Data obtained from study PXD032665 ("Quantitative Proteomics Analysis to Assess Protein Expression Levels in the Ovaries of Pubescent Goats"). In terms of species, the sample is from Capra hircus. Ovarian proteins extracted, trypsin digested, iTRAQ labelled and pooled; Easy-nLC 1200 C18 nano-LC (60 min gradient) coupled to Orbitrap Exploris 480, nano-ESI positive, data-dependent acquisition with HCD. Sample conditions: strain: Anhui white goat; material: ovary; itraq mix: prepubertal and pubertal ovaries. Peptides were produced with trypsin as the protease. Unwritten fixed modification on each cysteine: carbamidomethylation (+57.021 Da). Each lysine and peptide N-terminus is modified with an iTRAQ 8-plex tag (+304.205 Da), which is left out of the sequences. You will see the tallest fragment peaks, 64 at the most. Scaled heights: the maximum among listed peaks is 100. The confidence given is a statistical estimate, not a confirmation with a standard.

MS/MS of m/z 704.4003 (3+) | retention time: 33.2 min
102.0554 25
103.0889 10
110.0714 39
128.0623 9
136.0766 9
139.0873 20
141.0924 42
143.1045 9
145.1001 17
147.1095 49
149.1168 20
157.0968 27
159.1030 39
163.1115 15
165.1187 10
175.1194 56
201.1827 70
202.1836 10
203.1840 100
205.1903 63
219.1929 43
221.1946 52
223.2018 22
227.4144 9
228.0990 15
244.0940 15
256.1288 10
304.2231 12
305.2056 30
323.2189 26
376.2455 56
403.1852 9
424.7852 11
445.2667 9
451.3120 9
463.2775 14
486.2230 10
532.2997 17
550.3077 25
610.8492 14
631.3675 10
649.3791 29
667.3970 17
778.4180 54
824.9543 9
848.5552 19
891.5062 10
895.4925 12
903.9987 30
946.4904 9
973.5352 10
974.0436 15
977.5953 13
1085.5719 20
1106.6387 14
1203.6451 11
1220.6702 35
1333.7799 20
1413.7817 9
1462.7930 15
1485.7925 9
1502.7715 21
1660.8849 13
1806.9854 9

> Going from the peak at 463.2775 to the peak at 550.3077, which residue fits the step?
The gap is 87.0302, which matches serine (S), residue mass 87.0320.

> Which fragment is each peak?
175.12	y1
376.25	b1
778.42	b5
1220.67	y7
649.38	b4
550.31	b3
102.06	imm E
1333.78	y8
848.56	y4
667.40	y8^2
532.30	b3-18
1462.79	y9
1106.64	y6
610.85	y7^2
463.28	b2
977.60	y5
424.79	y4^2
1203.65	y7-17
631.37	b4-18
891.51	b6
824.95	y11^2
445.27	b2-18

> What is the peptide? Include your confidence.
ASSVEINEELQKR - 99%

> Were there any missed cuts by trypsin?
1 left uncut: after K12.

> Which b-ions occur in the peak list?
b1, b2, b3, b4, b5 and b6.

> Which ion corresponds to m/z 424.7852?
Assignment for m/z 424.7852: y4^2, i.e. the last 4 residues (LQKR), charge 2+.